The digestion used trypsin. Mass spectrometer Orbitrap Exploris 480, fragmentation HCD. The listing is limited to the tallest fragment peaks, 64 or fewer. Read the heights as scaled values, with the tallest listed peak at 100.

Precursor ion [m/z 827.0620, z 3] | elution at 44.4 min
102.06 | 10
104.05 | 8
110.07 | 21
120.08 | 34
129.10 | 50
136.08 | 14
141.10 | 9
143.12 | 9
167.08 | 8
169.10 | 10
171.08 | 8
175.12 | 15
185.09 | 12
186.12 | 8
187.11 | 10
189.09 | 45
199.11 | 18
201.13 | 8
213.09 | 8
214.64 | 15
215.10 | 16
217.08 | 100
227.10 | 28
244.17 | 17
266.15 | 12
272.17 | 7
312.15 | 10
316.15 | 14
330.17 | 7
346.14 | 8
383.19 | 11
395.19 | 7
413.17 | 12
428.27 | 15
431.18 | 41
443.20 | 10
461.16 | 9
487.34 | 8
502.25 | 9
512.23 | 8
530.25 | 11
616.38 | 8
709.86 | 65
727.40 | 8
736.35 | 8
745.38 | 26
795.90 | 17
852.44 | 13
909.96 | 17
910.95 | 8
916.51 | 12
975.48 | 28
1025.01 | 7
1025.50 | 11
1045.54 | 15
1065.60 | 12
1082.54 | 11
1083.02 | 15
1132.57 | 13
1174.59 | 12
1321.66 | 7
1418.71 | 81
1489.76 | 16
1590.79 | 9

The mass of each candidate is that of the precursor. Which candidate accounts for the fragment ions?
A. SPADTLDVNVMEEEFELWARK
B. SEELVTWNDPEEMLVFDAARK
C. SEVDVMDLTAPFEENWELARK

C fits best. The number of matched b and y ions is 1 for A, 2 for B and 21 for C.

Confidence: 90%
Peaks accounted for: 487.34 (y4), 616.38 (y5), 916.51 (y7), 1045.54 (y8), 1174.59 (y9), 1321.66 (y10), 1418.71 (y11), 709.86 (y11++), 1489.76 (y12), 745.38 (y12++), 1590.79 (y13), 795.90 (y13++), 852.44 (y14++), 909.96 (y15++), 975.48 (y16++), 1025.01 (y17++), 1082.54 (y18++), 217.08 (b2), 316.15 (b3), 431.18 (b4), 530.25 (b5), 129.10 (y1-H2O), 413.17 (b4-H2O), 512.23 (b5-H2O), 189.09 (a2), 141.10 (int(AP-CO)), 169.10 (int(AP)), 187.11 (int(VD-CO)), 215.10 (int(VD)), 312.15 (int(DLT-H2O)), 330.17 (int(DLT)), 346.14 (int(DVM)), 102.06 (imm(E)), 104.05 (imm(M)), 120.08 (imm(F))